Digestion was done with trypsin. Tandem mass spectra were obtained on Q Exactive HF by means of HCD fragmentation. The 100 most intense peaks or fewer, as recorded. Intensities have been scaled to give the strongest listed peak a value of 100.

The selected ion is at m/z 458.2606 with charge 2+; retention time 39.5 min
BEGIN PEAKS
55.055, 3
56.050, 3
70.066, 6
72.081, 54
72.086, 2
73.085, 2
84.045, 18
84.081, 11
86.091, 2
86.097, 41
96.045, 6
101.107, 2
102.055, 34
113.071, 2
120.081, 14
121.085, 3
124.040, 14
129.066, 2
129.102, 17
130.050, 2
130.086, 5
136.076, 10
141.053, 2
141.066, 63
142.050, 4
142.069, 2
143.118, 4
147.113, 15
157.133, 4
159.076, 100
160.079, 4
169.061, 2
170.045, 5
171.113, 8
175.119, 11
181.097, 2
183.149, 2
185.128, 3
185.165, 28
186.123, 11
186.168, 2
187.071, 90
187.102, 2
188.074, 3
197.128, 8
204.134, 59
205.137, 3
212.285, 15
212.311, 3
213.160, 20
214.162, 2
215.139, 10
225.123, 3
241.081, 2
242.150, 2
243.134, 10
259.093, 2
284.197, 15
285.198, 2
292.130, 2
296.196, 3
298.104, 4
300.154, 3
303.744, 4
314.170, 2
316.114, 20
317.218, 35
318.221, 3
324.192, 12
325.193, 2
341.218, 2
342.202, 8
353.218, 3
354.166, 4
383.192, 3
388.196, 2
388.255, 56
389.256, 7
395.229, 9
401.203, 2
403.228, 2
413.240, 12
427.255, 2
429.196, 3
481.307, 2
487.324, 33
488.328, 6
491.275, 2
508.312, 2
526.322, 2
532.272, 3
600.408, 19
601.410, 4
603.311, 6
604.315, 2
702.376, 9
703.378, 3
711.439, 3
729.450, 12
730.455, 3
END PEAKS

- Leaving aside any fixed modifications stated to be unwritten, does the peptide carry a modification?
  No modification to report.

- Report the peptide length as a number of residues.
  9 residues long.

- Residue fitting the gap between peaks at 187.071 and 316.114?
  Gap 129.043: glutamate (E), residue mass 129.043.

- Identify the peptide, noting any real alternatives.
  GEELVALGK
Confidence: secure, 99%

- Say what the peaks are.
  a(2) at 159.076; b(2) at 187.071; y(2) at 204.134; y(4) at 388.255; immonium V at 72.081; immonium L/I at 86.097; y(3) at 317.218; immonium E at 102.055; y(5) at 487.324; b(3) at 316.114; y(6) at 600.408; immonium E-H2O at 84.045; y(1)-H2O at 129.102; y(1) at 147.113; int(LVA) at 284.197; int(ELV-H2O) at 324.192; y(7) at 729.450; int(ELVA) at 413.240; y(2)-H2O at 186.123; immonium K-NH3 at 84.081; int(EL) at 243.134; int(EL-CO) at 215.139; int(ELV) at 342.202; int(VA) at 171.113; y(4)+i at 389.256; y(5)+i at 488.328; y(1)-NH3 at 130.086; y(6)+i at 601.410; int(AL-CO) at 157.133; b(3)-H2O at 298.104; int(VA-CO) at 143.118; a(2)+i at 160.079; b(2)+i at 188.074; int(EL-H2O) at 225.123; y(7)+i at 730.455; y(7)-H2O at 711.439; int(AL) at 185.128; b(4) at 429.196; y(3)+i at 318.221; y(2)+i at 205.137; int(EE) at 259.093; int(EE-H2O) at 241.081; int(VALG) at 341.218; int(ALG) at 242.150; int(ELV-H2O)+i at 325.193; immonium K at 101.107; immonium V+i at 73.085; b(2)-H2O at 169.061; int(LVA)+i at 285.198; a(4) at 401.203
Probable second peptide in the scan: VLVAEIDR (2+, m/z 457.77): y(1) at 175.119; b(2) at 213.160; y(3) at 403.228; y(4) at 532.272; y(5) at 603.311; y(6) at 702.376